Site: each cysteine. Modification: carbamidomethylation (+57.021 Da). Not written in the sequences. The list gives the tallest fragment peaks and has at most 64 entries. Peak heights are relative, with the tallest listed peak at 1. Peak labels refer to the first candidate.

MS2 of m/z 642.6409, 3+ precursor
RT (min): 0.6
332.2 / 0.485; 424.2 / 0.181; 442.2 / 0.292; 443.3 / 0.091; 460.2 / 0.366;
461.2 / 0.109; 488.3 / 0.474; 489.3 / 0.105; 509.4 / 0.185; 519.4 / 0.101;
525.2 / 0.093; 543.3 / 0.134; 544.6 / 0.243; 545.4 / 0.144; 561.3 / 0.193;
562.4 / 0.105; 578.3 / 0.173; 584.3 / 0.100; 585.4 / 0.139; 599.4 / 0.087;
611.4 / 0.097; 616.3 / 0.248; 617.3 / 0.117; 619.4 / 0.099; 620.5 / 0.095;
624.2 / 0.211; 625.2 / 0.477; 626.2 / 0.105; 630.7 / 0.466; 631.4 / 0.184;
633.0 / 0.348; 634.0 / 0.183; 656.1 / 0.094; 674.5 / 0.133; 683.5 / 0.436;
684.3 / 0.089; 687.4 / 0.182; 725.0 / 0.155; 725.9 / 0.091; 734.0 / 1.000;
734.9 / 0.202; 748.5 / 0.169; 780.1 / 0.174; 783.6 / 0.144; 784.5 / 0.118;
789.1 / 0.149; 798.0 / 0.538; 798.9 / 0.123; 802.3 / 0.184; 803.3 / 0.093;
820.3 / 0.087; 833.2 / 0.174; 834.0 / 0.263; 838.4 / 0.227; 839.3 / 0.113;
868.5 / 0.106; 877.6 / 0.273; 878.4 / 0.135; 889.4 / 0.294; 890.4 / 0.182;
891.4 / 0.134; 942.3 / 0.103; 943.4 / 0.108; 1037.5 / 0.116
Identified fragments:
- y3, 332.2
- y5, 488.3
- y6, 616.3
- y7, 687.4
- y8, 802.3
- y9, 889.4
- y10++, 509.4
- y14++, 683.5
- y15++, 734.0
- y16++, 783.6
- y17++, 834.0
- y18++, 877.6
- b5, 460.2
- b6, 561.3
- b9, 838.4
- b11, 1037.5
- b11++, 519.4
- b14++, 656.1
- b16++, 748.5
- b17++, 798.0
- b5-H2O, 442.2
- b6-H2O, 543.3
- b9-H2O, 820.3
- b5-H2O isotope, 443.3
- b5 isotope, 461.2
- y5 isotope, 489.3
- y6 isotope, 617.3
- y8 isotope, 803.3
- b9 isotope, 839.3
Leading candidate: ATSTVTGGYAQSDAQGVANK (prob. 0.99)
PTMs: none; Error: -6.1 ppm; Explained intensity: 55%; Cleavages seen: 14 of 19; Order taken from the database: A1-T2, G7-Y9, A18-K20

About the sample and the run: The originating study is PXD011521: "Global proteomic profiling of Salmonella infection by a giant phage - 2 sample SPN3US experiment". enzyme=trypsin. The experiment used LTQ Orbitrap Velos as its mass spectrometer. The fragment scans are low resolution (about ±0.5 m/z).